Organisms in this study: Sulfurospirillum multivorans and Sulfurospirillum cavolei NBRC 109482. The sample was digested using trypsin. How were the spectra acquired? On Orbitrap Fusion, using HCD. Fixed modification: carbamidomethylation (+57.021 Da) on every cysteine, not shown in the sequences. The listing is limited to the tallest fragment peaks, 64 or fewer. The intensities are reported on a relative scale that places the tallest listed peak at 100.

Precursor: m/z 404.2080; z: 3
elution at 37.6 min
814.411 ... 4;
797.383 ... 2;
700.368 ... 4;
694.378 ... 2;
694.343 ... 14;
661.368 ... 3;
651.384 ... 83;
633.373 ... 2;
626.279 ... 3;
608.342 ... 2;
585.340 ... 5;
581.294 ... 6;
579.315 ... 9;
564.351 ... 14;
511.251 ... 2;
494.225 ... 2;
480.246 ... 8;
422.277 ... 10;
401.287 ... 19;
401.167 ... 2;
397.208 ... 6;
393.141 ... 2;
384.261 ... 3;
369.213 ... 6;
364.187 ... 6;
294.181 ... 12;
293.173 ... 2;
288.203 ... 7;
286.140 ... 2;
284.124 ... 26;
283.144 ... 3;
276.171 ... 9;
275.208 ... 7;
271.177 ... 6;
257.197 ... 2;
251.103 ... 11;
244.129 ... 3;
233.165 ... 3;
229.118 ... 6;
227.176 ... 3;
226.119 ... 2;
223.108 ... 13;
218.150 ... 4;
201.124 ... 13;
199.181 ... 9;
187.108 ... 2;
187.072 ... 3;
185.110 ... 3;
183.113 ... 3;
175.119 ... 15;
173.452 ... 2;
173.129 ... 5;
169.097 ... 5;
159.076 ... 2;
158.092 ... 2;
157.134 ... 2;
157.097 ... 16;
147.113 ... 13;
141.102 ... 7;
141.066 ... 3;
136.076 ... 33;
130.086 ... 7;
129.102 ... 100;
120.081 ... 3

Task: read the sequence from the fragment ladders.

Precursor: m/z 404.2080; charge: 3+; neutral mass: 1209.602 Da.

The y series goes from the C-terminus, and its starting value is water plus a proton (19.018):
y1 147.113: +128.095 = K
y2 275.208: +128.095 = K
y3 422.277: +147.069 = F
y4 585.340: +163.063 = Y
y5 700.368: +115.028 = D
y6 814.411: +114.043 = N
Delta (MH+ - last y): 396.20 = a gap, left open

b series, N-terminal residue first, counted from a proton (1.007):
b2 169.097: +168.090 = a gap that fits A + P (order open)
b3 284.124: +115.027 = D
b4 397.208: +113.084 = L/I
b5 511.251: +114.043 = N
b6 626.279: +115.028 = D

These steps get as far as {168.090}DLNDYFKK, leaving the gaps open. Each L may be isoleucine.

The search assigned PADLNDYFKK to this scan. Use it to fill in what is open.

168.090 Da is PA, whose residues add up to 168.090.
Its calculated mass is 1209.603 Da, and the precursor gives 1209.602.

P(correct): 99%
Labelled peaks:
120.081,imm(F)
129.102,y1-H2O
130.086,y1-NH3
136.076,imm(Y)
141.102,a2
147.113,y1
169.097,b2
257.197,y2-H2O
275.208,y2
284.124,b3
293.173,y4^2
369.213,a4
393.141,int. NDY
397.208,b4
422.277,y3
494.225,b5-NH3
511.251,b5
585.340,y4
626.279,b6
700.368,y5
797.383,y6-NH3
814.411,y6
Apparently also in the isolation window: GVSYLLR, charge 2, m/z 404.24; its peaks: b2 157.097, y1 175.119, b3 244.129, y2 288.203, y3 401.287, y4 564.351, y5 651.384